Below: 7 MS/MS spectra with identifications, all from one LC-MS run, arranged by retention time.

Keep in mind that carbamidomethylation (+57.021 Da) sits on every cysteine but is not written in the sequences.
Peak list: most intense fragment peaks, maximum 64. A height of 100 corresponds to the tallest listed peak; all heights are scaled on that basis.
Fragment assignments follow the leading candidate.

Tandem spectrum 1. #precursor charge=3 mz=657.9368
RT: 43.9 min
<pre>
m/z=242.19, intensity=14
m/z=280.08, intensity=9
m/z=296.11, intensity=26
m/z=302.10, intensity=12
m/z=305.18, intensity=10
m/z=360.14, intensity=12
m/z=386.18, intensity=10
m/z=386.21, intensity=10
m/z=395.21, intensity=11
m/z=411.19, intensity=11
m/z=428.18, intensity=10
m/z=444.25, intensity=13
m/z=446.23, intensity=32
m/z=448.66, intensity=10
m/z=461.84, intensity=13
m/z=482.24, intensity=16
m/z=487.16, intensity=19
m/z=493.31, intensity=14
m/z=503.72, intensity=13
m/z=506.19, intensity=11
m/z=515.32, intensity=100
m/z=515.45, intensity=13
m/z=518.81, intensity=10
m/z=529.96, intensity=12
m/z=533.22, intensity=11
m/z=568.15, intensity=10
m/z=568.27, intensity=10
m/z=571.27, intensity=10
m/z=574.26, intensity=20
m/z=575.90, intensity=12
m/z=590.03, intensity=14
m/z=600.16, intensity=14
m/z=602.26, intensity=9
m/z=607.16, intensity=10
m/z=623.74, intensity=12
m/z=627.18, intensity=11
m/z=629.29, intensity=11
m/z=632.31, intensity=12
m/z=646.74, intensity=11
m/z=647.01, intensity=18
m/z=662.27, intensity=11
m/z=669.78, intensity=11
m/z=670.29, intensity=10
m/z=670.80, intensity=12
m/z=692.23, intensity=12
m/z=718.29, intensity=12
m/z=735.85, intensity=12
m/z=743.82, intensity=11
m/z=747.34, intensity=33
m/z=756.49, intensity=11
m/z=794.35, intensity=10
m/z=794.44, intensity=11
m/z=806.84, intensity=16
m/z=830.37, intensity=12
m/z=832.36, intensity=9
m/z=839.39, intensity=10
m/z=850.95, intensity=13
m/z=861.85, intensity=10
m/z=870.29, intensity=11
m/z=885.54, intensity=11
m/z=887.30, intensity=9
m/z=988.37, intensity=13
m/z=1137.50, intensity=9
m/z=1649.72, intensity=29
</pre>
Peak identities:
446.23 → y4
632.31 → y5
747.34 → y6
1137.50 → y9
669.78 → y11++
487.16 → b3
830.37 → y7-CH4SO
296.11 → a2
Peptide: CYYFSNDKM[Oxidation]DWPSSR, 0.90

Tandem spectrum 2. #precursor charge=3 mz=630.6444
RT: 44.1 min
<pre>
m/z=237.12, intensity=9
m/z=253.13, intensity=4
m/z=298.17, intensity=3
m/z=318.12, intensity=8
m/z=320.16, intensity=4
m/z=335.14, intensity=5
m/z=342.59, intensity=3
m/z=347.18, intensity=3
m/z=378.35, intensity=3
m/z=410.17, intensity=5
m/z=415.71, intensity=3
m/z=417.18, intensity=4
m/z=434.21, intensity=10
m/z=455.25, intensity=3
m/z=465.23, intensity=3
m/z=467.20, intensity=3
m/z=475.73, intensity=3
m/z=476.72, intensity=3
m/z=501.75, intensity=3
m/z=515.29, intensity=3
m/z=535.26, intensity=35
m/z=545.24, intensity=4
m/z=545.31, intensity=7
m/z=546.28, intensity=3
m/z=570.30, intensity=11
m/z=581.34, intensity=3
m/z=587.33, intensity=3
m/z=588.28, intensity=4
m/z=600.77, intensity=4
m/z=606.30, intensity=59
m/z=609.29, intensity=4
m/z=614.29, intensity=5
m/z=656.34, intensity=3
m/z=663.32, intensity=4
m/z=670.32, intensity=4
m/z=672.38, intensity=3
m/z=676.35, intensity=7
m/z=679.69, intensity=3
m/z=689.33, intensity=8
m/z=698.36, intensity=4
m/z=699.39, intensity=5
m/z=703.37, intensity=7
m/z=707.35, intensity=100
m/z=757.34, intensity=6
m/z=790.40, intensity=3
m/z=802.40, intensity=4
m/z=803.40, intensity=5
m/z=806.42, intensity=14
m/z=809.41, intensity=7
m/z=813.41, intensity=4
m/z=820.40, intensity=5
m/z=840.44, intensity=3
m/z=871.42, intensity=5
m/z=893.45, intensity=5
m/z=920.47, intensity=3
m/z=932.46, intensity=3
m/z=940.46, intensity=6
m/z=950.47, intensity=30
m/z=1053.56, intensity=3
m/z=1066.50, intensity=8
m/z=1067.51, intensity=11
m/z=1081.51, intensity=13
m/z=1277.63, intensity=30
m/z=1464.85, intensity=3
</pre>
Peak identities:
335.14 → y2
434.21 → y3
535.26 → y4
606.30 → y5
707.35 → y6
806.42 → y7
893.45 → y8
950.47 → y9
475.73 → y9++
1081.51 → y10
1277.63 → y12
703.37 → y13++
813.41 → y15++
809.41 → b7
940.46 → b8
318.12 → y2-NH3
417.18 → y3-NH3
588.28 → y5-H2O
689.33 → y6-H2O
932.46 → y9-H2O
410.17 → b3-H2O
1066.50 → b10-H2O
237.12 → a2
Peptide: YTYGKPVMGSVTATVCR, 0.99

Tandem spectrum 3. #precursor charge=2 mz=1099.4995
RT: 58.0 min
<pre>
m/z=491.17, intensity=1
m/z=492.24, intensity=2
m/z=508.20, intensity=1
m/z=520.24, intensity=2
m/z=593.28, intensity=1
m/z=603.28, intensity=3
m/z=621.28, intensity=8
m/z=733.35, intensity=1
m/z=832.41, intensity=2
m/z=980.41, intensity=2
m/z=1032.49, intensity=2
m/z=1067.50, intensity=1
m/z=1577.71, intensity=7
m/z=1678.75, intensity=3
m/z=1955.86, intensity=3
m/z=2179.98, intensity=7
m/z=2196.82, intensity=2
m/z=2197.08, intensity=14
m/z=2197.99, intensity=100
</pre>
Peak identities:
733.35 → y6
832.41 → y7
1032.49 → y9
1577.71 → y14
1678.75 → y15
1955.86 → y17
520.24 → b4
621.28 → b5
980.41 → b8
603.28 → b5-H2O
1067.50 → parent-CH4SO++
2197.99 → parent
508.20 → int(ENYT)
Peptide: IENYTPDM[Oxidation]SVAEVDNSIER, 0.90

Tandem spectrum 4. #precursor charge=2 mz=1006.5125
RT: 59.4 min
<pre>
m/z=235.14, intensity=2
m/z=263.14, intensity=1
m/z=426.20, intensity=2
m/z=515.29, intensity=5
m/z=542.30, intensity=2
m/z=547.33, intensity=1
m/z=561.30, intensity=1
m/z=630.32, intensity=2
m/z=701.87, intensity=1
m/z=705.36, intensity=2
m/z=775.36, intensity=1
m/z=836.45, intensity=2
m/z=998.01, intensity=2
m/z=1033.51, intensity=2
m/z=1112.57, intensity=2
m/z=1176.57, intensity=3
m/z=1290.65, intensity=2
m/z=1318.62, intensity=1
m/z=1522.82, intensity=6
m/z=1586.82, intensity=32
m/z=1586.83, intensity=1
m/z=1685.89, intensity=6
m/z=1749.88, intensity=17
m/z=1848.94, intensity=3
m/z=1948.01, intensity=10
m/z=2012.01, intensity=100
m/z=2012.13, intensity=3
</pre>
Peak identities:
515.29 → y4
630.32 → y5
1176.57 → y11
701.87 → y13++
1586.82 → y15
1749.88 → y16
1848.94 → y17
263.14 → b2
426.20 → b3
836.45 → b7
1112.57 → y11-CH4SO
1522.82 → y15-CH4SO
1685.89 → y16-CH4SO
705.36 → b6-H2O
235.14 → a2
998.01 → parent-NH3++
2012.01 → parent
Peptide: YVYPSLLGSGM[Oxidation]VVDKPDR, 0.90

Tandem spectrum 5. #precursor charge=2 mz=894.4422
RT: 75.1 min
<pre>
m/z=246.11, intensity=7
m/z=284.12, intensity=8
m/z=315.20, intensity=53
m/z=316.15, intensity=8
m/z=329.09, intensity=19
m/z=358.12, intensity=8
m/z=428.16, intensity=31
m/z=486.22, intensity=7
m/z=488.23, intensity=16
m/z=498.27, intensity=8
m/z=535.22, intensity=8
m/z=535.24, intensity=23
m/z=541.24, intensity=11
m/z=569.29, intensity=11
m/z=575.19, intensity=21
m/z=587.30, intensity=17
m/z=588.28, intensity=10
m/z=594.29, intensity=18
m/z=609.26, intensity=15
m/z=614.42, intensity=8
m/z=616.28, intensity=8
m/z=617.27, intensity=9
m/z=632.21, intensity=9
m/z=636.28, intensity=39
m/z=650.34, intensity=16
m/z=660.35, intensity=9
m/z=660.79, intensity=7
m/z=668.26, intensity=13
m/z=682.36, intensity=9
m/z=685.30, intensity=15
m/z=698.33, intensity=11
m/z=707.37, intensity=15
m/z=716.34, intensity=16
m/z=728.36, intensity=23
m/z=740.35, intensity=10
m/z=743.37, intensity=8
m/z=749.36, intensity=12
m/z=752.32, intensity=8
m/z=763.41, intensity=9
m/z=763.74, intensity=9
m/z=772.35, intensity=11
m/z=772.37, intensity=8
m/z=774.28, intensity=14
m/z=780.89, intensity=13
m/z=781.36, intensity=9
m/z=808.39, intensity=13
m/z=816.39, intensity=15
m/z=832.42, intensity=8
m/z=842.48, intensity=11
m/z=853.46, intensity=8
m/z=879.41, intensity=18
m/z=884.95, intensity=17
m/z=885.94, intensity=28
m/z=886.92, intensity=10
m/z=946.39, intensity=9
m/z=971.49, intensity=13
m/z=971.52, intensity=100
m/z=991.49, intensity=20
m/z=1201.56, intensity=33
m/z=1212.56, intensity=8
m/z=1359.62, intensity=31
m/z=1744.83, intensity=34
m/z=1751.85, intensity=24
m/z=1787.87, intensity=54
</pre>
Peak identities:
315.20 → y3
842.48 → y7
1201.56 → y10
316.15 → b3
587.30 → b6
716.34 → b7
946.39 → b9
728.36 → y13-NH3++
569.29 → b6-H2O
698.33 → b7-H2O
885.94 → parent-NH3++
246.11 → int(SGT)
Peptide: VESGTLEDDWDILPAK, 0.90

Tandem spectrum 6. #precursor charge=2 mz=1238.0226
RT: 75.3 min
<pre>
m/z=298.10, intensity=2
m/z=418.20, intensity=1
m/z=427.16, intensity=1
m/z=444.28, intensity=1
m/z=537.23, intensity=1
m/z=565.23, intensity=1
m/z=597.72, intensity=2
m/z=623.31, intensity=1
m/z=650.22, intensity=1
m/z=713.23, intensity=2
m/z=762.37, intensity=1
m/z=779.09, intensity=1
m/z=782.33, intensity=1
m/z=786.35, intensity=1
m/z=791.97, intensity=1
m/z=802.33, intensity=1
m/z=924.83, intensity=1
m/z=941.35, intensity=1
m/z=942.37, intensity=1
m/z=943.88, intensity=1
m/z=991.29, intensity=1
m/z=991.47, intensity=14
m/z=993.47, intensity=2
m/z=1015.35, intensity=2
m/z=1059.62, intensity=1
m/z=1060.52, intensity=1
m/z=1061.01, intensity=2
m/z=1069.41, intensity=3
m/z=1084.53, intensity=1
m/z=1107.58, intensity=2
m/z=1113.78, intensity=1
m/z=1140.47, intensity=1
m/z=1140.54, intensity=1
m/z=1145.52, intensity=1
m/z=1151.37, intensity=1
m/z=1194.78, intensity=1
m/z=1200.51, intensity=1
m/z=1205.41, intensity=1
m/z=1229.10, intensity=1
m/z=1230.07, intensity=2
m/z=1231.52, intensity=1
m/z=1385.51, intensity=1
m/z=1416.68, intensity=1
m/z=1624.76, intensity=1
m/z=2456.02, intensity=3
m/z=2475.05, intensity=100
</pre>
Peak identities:
991.47 → y8
713.23 → b5
941.35 → b7
1069.41 → b9
1385.51 → b12
2475.05 → parent
Peptide: YQCTCLDGAVGCVPLCSMDIR, 0.90

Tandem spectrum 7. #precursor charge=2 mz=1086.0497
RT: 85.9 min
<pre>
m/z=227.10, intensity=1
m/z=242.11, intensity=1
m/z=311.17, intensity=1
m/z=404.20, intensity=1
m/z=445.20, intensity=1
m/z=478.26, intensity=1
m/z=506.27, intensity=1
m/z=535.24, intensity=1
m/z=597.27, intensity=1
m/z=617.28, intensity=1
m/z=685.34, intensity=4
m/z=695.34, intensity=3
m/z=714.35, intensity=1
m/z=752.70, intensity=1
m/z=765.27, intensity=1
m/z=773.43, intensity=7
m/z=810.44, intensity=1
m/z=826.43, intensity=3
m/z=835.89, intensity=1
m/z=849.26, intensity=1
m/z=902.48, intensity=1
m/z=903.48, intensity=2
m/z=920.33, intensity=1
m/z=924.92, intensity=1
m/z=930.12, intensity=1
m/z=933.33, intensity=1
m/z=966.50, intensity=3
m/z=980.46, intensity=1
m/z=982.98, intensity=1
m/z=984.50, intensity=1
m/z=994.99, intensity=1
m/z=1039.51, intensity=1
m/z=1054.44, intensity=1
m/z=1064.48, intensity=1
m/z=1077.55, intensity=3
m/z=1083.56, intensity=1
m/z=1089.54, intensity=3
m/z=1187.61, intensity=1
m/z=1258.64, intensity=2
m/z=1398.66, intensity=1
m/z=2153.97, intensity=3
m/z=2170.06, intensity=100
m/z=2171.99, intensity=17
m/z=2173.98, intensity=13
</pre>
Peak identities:
506.27 → y4
773.43 → y7
902.48 → y8
1187.61 → y11
1258.64 → y12
826.43 → b9
984.50 → b11
1083.56 → b12
1398.66 → b15
695.34 → b8-H2O
966.50 → b11-H2O
1077.55 → parent-NH3++
903.48 → y8 13C
Peptide: EGGLGEAVLSAVGEEPGIMVTR, 0.90

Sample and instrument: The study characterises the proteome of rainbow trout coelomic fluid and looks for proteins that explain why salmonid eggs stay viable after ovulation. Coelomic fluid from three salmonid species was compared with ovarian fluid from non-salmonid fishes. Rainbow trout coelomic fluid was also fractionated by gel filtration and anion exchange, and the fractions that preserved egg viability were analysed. Whole fluids stacked on NuPAGE gel and in-gel trypsin digested; HPLC fractions digested in solution. nanoLC on Aurora C18 column with 120 min (fluids) or 40 min (fractions) gradient, timsTOF Pro PASEF DDA. The proteins underwent trypsin digestion. Run on timsTOF Pro.